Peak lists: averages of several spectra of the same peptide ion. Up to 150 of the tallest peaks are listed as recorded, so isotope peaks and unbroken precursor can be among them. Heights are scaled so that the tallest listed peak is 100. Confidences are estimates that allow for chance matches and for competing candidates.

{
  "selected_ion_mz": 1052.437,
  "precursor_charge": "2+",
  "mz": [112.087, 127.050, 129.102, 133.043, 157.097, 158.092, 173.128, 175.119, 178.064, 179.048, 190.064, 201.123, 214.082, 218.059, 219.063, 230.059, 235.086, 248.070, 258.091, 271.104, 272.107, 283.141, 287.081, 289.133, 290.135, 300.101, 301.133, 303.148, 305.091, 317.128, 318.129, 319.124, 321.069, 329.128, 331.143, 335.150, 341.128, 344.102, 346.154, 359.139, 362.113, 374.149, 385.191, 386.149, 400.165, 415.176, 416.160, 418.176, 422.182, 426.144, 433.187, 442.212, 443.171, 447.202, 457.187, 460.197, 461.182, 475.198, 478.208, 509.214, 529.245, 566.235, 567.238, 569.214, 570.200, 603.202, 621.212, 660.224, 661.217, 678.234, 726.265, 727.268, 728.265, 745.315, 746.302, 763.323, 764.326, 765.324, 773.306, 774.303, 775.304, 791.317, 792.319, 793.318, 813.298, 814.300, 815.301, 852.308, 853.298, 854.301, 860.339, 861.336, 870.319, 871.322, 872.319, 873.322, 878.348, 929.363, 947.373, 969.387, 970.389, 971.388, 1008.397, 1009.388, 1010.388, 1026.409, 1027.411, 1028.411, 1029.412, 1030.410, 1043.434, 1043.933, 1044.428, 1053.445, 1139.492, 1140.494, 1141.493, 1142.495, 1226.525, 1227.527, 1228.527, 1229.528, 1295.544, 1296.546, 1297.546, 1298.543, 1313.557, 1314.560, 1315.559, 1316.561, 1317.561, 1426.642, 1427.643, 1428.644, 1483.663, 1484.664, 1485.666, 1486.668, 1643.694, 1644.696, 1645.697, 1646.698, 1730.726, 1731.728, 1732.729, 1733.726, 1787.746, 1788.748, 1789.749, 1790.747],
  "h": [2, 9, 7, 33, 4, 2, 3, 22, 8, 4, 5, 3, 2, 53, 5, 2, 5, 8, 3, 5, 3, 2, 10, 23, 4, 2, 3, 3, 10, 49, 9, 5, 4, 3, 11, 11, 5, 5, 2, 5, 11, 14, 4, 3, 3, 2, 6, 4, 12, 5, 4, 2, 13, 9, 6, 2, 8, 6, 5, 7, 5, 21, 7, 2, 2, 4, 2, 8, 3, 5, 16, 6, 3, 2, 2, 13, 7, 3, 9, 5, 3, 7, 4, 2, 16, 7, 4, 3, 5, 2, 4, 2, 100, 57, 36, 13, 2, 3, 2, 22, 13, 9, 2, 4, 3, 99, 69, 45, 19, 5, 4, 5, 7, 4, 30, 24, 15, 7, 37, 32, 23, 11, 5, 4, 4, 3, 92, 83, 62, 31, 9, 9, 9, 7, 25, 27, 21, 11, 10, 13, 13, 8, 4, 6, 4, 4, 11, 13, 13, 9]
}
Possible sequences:
* C(cam)GVGSC(cam)GISSLGVGSC(cam)GSSC(cam)R (confident)
Modified residues: carbamidomethylation on C1, carbamidomethylation on C6, carbamidomethylation on C16 and carbamidomethylation on C20 | Share of listed intensity explained: 91% | Bond coverage: 19 of 20
Annotation: 175.119 [y1], 335.150 [y2], 422.182 [y3], 509.214 [y4], 566.235 [y5], 726.265 [y6], 813.298 [y7], 870.319 [y8], 969.387 [y9], 1026.409 [y10], 1139.492 [y11], 1226.525 [y12], 1313.557 [y13], 1426.642 [y14], 1483.663 [y15], 1643.694 [y16], 1730.726 [y17], 1787.746 [y18], 218.059 [b2], 317.128 [b3], 374.149 [b4], 461.182 [b5], 621.212 [b6], 678.234 [b7], 791.317 [b8], 878.348 [b9], 158.092 [y1-NH3], 852.308 [y8-H2O], 853.298 [y8-NH3], 1008.397 [y10-H2O], 1009.388 [y10-NH3], 1295.544 [y13-H2O], 443.171 [b5-H2O], 603.202 [b6-H2O], 660.224 [b7-H2O], 773.306 [b8-H2O], 860.339 [b9-H2O], 947.373 [b10-H2O], 133.043 [a1], 190.064 [a2], 289.133 [a3], 346.154 [a4], 433.187 [a5], 763.323 [a8], 1043.434 [p-H2O++], 129.102 [int. GV-CO], 157.097 [int. GV], 173.128 [int. IS-CO], 201.123 [int. IS], 230.059 [int. SC(cam)-H2O], 248.070 [int. SC(cam)], 287.081 [int. GSC(cam)-H2O], 305.091 [int. GSC(cam)], 331.143 [int. C(cam)GI], 362.113 [int. GSC(cam)G], 418.176 [int. SC(cam)GI], 112.087 [imm. R-NH3], 219.063 [b2 isotope], 290.135 [a3 isotope], 318.129 [b3 isotope], 567.238 [y5 isotope], 661.217 [b7-H2O isotope], 727.268 [y6 isotope], 728.265 [y6 2nd isotope], 764.326 [a8 isotope], 765.324 [a8 2nd isotope], 774.303 [b8-H2O isotope], 775.304 [b8-H2O 2nd isotope], 792.319 [b8 isotope], 793.318 [b8 2nd isotope], 814.300 [y7 isotope], 815.301 [y7 2nd isotope], 854.301 [y8-NH3 isotope], 861.336 [b9-H2O isotope], 871.322 [y8 isotope], 872.319 [y8 2nd isotope], 873.322 [y8 3rd isotope], 970.389 [y9 isotope], 971.388 [y9 2nd isotope], 1010.388 [y10-NH3 isotope], 1027.411 [y10 isotope], 1028.411 [y10 2nd isotope], 1029.412 [y10 3rd isotope], 1043.933 [p-H2O++ isotope], 1044.428 [p-H2O++ 2nd isotope], 1140.494 [y11 isotope], 1141.493 [y11 2nd isotope], 1142.495 [y11 3rd isotope], 1227.527 [y12 isotope], 1228.527 [y12 2nd isotope], 1229.528 [y12 3rd isotope], 1296.546 [y13-H2O isotope], 1297.546 [y13-H2O 2nd isotope], 1298.543 [y13-H2O 3rd isotope], 1314.560 [y13 isotope], 1315.559 [y13 2nd isotope], 1316.561 [y13 3rd isotope], 1427.643 [y14 isotope], 1428.644 [y14 2nd isotope], 1484.664 [y15 isotope], 1485.666 [y15 2nd isotope], 1486.668 [y15 3rd isotope], 1644.696 [y16 isotope], 1645.697 [y16 2nd isotope], 1646.698 [y16 3rd isotope], 1731.728 [y17 isotope], 1732.729 [y17 2nd isotope], 1733.726 [y17 3rd isotope], 1788.748 [y18 isotope], 1789.749 [y18 2nd isotope], 1790.747 [y18 3rd isotope]

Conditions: Sampled organism(s): Homo sapiens. Fragmentation was carried out by HCD.